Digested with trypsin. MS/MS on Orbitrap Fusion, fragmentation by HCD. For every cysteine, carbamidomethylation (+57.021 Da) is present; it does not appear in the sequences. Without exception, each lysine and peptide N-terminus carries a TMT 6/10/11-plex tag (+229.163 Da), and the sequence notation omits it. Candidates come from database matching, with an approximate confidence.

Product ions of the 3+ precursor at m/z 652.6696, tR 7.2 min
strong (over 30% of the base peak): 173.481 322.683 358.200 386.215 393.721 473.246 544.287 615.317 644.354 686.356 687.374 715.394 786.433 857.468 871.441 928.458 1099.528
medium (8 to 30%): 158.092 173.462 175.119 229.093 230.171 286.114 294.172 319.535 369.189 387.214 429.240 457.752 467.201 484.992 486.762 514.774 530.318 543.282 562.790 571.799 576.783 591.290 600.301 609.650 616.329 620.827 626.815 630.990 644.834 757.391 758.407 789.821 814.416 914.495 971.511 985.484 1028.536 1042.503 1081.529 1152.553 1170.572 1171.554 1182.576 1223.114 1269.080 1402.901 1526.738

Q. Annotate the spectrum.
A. y1 (175.119); y4 (386.215); y5 (473.246); y6 (544.287); y7 (615.317); y8 (686.356); y9 (757.391); y10 (814.416); y11 (871.441); y12 (928.458); y13 (985.484); y14 (1042.503); y15 (1099.528); y16 (1170.572); b4 (530.318); b6 (644.354); b7 (715.394); b8 (786.433); b9 (857.468); b10 (914.495); b11 (971.511); b12 (1028.536); y1-NH3 (158.092); y4-NH3 (369.189); y15-H2O (1081.529); y16-H2O (1152.553); y16-H2O²⁺ (576.783); int(GGGG) (229.093); tag ion (230.171)

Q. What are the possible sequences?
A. SAAAGGAAAGGGGGGAAAASPGGR - 99%

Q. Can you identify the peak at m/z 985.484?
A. m/z 985.484 is identified as y13, representing the last 13 residues (GGGGAAAASPGGR), charge 1+.

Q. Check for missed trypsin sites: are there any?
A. No, none.

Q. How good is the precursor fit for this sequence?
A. Error in ppm: +5.0 (calculated m/z 652.6663).